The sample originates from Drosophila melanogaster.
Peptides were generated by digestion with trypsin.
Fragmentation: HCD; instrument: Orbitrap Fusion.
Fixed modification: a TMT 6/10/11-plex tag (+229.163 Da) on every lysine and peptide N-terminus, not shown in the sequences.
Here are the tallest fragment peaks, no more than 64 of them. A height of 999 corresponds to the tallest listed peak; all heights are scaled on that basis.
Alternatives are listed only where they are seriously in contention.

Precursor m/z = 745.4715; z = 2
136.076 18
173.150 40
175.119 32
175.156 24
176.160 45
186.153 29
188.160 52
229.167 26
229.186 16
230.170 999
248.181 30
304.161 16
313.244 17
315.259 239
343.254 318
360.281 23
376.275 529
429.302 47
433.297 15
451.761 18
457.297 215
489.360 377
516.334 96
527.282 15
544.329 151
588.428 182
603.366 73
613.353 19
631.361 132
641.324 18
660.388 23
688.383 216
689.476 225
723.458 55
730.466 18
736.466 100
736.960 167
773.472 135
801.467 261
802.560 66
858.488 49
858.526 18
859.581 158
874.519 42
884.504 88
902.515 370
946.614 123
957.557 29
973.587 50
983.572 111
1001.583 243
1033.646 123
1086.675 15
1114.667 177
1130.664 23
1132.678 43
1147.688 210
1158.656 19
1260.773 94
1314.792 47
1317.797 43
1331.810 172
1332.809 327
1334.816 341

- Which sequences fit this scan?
  LNSSGLTVLK, near certain

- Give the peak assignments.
  376.275 is y1, 489.360 is y2, 588.428 is y3, 689.476 is y4, 802.560 is y5, 859.581 is y6, 946.614 is y7, 1033.646 is y8, 1147.688 is y9, 343.254 is b1, 457.297 is b2, 544.329 is b3, 631.361 is b4, 688.383 is b5, 801.467 is b6, 902.515 is b7, 1001.583 is b8, 1114.667 is b9, 1130.664 is y9-NH3, 613.353 is b4-H2O, 884.504 is b7-H2O, 983.572 is b8-H2O, 315.259 is a1, 429.302 is a2, 516.334 is a3, 603.366 is a4, 660.388 is a5, 773.472 is a6, 874.519 is a7, 973.587 is a8, 1086.675 is a9, 736.466 is prec-H2O(2+), 736.960 is prec-NH3(2+), 230.170 is tag ion

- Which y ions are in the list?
  y1, y2, y3, y4, y5, y6, y7, y8 and y9.

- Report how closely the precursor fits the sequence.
  theoretical_mz=745.4713; error=+0.2 ppm.

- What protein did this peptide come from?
  Protein lin-54 homolog (mip120, A1Z9E2), residues 80 to 89; it is shared, with other genes numbering 1.

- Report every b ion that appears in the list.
  b1, b2, b3, b4, b5, b6, b7, b8 and b9.